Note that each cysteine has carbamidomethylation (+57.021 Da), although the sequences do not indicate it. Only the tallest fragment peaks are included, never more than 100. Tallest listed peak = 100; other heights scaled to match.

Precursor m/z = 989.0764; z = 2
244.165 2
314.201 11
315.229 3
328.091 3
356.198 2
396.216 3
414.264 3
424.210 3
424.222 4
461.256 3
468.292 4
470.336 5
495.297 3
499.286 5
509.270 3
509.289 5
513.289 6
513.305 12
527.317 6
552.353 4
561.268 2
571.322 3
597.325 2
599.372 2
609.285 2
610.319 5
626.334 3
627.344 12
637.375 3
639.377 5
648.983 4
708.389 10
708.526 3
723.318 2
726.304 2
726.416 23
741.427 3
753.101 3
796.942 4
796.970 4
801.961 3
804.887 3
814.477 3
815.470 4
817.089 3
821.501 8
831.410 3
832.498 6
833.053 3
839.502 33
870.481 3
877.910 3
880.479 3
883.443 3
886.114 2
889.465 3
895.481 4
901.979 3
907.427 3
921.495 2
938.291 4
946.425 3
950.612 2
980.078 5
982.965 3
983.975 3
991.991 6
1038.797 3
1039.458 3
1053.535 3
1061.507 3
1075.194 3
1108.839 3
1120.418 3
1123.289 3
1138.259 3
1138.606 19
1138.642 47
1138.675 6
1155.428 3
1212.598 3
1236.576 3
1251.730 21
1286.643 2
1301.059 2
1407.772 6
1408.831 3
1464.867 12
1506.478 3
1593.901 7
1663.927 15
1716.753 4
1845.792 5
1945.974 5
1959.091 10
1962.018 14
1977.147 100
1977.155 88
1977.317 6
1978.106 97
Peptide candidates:
  VTIAQGGVLPNIQSELLPK	99%
PTMs: none
Theoretical neutral mass: 1976.1306 Da
Cleavages seen: 10 of 18
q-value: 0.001
Fragment ions: {"y2 +PK": 244.165, "y4 +LL": 470.336, "y5 +E": 599.372, "y7 +QS": 814.477, "y10 +PNI": 1138.642, "y11 +L": 1251.730, "y14 +GGV": 1464.867, "y15++ +Q": 796.942, "y16 +A": 1663.927, "b5": 513.305, "b7 +GG": 627.344, "b8 +V": 726.416, "b9 +L": 839.502, "b5-H2O": 495.297, "b7-NH3": 610.319, "b9-H2O": 821.501, "precursor-H2O++": 980.078, "precursor": 1977.147}

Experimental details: Proteins were cut into peptides with trypsin. The fragmentation method was CID, and the measurements were made on autoflex.